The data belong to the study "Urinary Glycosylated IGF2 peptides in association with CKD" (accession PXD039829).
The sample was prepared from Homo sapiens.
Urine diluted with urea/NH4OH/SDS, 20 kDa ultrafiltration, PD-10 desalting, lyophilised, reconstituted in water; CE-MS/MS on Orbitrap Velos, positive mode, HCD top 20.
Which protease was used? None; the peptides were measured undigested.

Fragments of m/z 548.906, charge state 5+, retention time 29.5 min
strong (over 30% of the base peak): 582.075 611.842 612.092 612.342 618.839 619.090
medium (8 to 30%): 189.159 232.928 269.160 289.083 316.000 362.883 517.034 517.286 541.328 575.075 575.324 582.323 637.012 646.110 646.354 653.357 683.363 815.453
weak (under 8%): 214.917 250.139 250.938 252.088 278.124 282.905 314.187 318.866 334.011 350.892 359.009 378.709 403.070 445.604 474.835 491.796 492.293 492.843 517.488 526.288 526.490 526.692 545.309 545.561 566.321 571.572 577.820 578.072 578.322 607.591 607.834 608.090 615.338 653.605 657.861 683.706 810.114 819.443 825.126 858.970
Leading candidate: RRGEKELLVPRSSTSPDRIFFHL
Conf.: 90%
PTMs: none
Chemical formula: C122H198N38O34
Calculated monoisotopic mass: 2739.4933 Da
Explained intensity: 10%
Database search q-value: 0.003
From protein: Alpha-1B-glycoprotein (A1BG, P04217)
Order not shown by the fragments: R1-E4, P10-R11, S12-S15, P16-D17, R18-F21, H22-L23
Marked peaks: b4^2 at 250.139; y2 at 269.160; b5^2 at 314.187; b6^2 at 378.709; b11^3 at 445.604; b8^2 at 491.796; b9^2 at 541.328; parent-H2O^5 at 545.309; b15^3 at 566.321; b17^3 at 637.012; y6-NH3 at 815.453